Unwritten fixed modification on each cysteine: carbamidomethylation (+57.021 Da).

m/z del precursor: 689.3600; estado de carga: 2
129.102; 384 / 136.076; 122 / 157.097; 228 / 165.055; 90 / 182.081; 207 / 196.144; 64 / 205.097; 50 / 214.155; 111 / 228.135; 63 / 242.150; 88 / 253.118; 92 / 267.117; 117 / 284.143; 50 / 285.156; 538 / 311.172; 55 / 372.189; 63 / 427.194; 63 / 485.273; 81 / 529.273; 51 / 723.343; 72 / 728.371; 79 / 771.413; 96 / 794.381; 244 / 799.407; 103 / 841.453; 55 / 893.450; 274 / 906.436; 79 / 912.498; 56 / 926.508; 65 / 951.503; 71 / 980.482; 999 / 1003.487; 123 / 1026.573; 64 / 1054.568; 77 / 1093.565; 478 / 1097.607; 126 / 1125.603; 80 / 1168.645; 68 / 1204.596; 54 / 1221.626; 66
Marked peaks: 182.08: y1 +Y | 253.12: y2 +A | 723.34: y6 | 794.38: y7 +A | 893.45: y8 +V | 980.48: y9 +S | 1093.57: y10 +I | 1221.63: y11 +Q | 157.10: b2 +GV | 285.16: b3 +Q | 485.27: b5 +IS | 926.51: b9 | 1054.57: b10 +Q | 1125.60: b11 +A | 1204.60: y11-17 | 129.10: a2 | 1026.57: a10 | 1097.61: a11 | 214.16: int. QI-28 | 228.14: int. VQ | 242.15: int. QI | 136.08: immonium Y
Putative IDs:
1. GVQISVARDQAAY | 99%
Modifications: none
Formula: C59H96N18O20
Monoisotopic mass: 1376.7048 Da
Mass error: +0.4 ppm
Matched intensity: 77%
Cleavages seen: 10 of 12
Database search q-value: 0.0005
Protein match: Peptidase M16 N-terminal domain-containing protein (ucr-2.3, Q9TZ33)
Location: 103-115
Species: Caenorhabditis elegans

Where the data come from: The sample was obtained from Caenorhabditis elegans. Sample conditions: strain: syp-4::ha(ie29); gfp::cosa-1(meIs8); genotype: HA-tagged SYP-4, GFP-tagged COSA-1; material: meiotic nuclei from germline; time: young adult (48 hours after L1); medium: peptone-enriched nematode growth medium with E. coli OP50; treatment: bait: anti-HA antibody (SYP-4::HA); extract: anti-HA immunoprecipitation, in-gel digestion. For digestion, chymotrypsin was used.